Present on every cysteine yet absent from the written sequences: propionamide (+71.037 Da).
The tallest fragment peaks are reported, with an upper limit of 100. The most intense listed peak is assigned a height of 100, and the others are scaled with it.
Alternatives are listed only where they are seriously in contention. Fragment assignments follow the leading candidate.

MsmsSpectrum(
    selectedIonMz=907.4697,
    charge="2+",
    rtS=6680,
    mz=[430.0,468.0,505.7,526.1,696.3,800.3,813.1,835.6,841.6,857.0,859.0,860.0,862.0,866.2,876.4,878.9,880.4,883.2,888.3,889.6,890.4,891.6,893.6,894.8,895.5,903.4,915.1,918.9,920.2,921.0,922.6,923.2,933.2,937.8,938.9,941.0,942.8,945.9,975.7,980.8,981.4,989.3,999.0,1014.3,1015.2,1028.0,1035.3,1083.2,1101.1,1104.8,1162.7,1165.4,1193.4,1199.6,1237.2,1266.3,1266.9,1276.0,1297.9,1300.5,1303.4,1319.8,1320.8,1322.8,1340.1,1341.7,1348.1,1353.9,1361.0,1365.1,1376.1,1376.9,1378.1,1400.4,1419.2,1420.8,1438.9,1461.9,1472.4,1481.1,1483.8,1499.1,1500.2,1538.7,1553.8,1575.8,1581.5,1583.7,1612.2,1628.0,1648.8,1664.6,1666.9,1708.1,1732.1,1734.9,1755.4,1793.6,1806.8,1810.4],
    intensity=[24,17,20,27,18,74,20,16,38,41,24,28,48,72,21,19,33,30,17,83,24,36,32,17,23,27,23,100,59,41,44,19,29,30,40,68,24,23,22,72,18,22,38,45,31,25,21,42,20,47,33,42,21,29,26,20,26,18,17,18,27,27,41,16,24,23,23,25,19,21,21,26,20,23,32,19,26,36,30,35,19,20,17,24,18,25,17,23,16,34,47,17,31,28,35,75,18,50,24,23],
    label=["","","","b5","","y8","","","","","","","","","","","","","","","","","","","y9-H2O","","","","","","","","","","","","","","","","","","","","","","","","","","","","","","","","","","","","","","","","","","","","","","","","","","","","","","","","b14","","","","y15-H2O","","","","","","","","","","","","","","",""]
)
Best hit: IEVALMDELPADDAIAK (90%)
Mods: none
Calculated mass: 1812.9179 Da
Mass error: +3.8 ppm
Intensity explained: 5%
Observed mass: 1812.925 Da

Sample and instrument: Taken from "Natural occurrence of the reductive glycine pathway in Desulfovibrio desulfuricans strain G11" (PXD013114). Organism(s): Desulfovibrio falkowii. Recorded for this sample: strain: G11 (DSM 7057); material: cells; medium: heterotrophic (acetate/H2/CO2/sulphate); time: late exponential phase. Digest: trypsin. Acquisition: CID on LTQ Orbitrap. Fragment masses are of low resolution, good to about 0.5 m/z.